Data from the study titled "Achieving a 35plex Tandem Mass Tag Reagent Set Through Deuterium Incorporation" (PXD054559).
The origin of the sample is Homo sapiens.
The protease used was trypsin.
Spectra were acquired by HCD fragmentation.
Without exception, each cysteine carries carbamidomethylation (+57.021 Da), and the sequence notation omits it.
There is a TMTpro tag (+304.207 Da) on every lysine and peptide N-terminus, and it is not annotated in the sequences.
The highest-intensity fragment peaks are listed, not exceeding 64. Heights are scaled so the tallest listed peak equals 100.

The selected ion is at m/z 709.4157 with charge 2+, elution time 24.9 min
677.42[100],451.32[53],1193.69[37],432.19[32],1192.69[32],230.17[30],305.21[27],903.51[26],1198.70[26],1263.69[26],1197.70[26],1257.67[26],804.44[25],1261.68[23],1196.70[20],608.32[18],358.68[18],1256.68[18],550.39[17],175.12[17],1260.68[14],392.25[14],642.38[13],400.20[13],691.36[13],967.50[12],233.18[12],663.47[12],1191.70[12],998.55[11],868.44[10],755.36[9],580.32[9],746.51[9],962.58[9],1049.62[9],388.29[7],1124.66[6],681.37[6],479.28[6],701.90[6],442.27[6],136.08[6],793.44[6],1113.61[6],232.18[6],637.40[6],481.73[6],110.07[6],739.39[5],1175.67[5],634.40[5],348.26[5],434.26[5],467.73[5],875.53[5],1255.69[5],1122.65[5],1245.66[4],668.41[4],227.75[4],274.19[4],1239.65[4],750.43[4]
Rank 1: SSEM(ox)LVK
Match confidence: secure, 99%
Theoretical neutral mass: 1416.8143 Da; Precursor error: +1.8 ppm; Matched intensity: 39%; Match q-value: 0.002; Protein: Kinesin light chain 2 (KLC2, Q9H0B6); Residues: 556-562; Precursor neutral mass: 1416.817 Da; Order taken from the database: none
Fragment assignments: 305.21 is intact tag, 392.25 is b1+, 451.32 is y1+, 479.28 is b2+, 550.39 is y2+, 608.32 is b3+, 663.47 is y3+, 677.42 is parent-CH4SO++, 691.36 is b4-CH4SO+, 746.51 is y4-CH4SO+, 755.36 is b4+, 804.44 is b5-CH4SO+, 868.44 is b5+, 903.51 is b6-CH4SO+, 962.58 is y6-CH4SO+, 967.50 is b6+